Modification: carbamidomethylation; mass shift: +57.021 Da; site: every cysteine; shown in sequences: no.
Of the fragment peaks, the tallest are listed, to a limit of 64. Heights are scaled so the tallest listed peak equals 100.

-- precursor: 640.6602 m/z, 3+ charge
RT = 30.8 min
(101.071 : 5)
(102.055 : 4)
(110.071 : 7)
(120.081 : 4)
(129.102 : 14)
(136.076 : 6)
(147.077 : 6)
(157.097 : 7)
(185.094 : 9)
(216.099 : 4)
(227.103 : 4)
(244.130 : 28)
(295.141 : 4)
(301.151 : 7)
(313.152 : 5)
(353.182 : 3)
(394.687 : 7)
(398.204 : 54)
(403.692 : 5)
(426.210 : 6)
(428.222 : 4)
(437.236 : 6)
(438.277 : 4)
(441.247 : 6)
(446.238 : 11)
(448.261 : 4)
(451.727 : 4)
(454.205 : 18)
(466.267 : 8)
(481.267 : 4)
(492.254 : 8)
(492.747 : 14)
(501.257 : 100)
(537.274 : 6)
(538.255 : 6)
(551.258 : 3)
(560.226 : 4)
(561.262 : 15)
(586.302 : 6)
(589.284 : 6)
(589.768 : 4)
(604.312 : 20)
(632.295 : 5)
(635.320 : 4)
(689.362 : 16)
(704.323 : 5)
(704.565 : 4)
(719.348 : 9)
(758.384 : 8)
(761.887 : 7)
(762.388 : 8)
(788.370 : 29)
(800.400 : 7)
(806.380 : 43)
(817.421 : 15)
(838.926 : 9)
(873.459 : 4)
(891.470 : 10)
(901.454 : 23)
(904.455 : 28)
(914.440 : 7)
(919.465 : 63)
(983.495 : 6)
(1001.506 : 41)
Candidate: TNTHPPASLPSQKYPGPQ
Confidence: confident
Alternative assignments: none in contention
PTMs: none | Precursor mass error: +2.6 ppm | Explained intensity: 86% | Cleavages seen: 14 of 17 | Taxon: Homo sapiens | Precursor neutral mass: 1918.959 Da
Peak annotations: immonium Q = 101.071 | immonium H = 110.071 | immonium Y = 136.076 | y1 = 147.077 | PS-CO internal = 157.097 | PS internal = 185.094 | b2 = 216.099 | y2-NH3 = 227.103 | y2 = 244.130 | PSQ-H2O internal = 295.141 | y3 = 301.151 | PSQ internal = 313.152 | PPAS internal = 353.182 | b8-H2O++ = 394.687 | y4 = 398.204 | b8++ = 403.692 | a4 = 426.210 | PSQK internal = 441.247 | KYPG internal = 446.238 | b9-NH3++ = 451.727 | b4 = 454.205 | PPASL internal = 466.267 | y9-H2O++ = 492.254 | y9-NH3++ = 492.747 | y9++ = 501.257 | b5 = 551.258 | y5 = 561.262 | PSQKY internal = 604.312 | y6 = 689.362 | b7 = 719.348 | b14++ = 761.887 | b14++ iso1 = 762.388 | b8-H2O = 788.370 | y7-NH3 = 800.400 | b8 = 806.380 | y7 = 817.421 | b16++ = 838.926 | a9 = 891.470 | b9-H2O = 901.454 | y8 = 904.455 | b9 = 919.465 | y9-H2O = 983.495 | y9 = 1001.506

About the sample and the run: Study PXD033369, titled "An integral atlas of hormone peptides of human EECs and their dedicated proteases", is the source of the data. Species: Homo sapiens. Experimental condition: genotype: wild type. Sample preparation did not include digestion with a protease. Instrument | Orbitrap Exploris 480.